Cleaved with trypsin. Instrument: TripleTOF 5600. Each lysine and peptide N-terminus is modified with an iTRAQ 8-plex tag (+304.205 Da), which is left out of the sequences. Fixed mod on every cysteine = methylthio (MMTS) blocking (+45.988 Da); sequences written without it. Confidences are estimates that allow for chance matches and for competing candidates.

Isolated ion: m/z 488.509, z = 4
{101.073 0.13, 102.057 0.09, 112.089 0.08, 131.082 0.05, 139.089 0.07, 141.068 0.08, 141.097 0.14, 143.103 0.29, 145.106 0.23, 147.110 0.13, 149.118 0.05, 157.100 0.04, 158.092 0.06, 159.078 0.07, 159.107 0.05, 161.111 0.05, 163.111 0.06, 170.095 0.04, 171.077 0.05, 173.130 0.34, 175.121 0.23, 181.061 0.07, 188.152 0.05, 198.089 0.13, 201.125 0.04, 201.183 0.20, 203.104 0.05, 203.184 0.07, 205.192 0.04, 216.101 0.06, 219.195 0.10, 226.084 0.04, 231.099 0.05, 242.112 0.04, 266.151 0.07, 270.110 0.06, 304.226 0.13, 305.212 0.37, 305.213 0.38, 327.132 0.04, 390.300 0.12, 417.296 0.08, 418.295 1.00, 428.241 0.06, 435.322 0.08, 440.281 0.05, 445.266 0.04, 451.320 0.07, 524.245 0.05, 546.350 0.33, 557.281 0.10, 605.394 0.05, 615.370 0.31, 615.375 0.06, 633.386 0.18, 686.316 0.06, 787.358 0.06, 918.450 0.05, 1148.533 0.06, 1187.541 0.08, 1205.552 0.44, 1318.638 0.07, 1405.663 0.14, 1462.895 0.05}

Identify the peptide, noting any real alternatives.
LQSIGTENTEENRR
Est. probability: 0.99

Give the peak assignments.
175.121 y1 +R | 445.266 y3 +NR | 918.450 y7 | 524.245 y8++ +E | 1148.533 y9 +T | 1205.552 y10 +G | 1318.638 y11 +I | 1405.663 y12 +S | 418.295 b1 +L | 546.350 b2 +Q | 633.386 b3 +S | 158.092 y1-NH3 | 428.241 y3-NH3 | 557.281 y4-NH3 | 686.316 y5-NH3 | 787.358 y6-NH3 | 1187.541 y10-H2O | 615.375 b3-H2O | 390.300 a1 | 605.394 a3 | 131.082 internal GT-CO | 141.068 internal GT-H2O | 159.078 internal GT | 173.130 internal SI-CO | 201.125 internal SI | 203.104 internal TE-CO | 231.099 internal TE | 305.213 intact tag

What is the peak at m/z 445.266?
The peak at m/z 445.266 is y3: the last 3 residues (NRR), charge 1+.

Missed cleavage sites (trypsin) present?
1 found, after R13.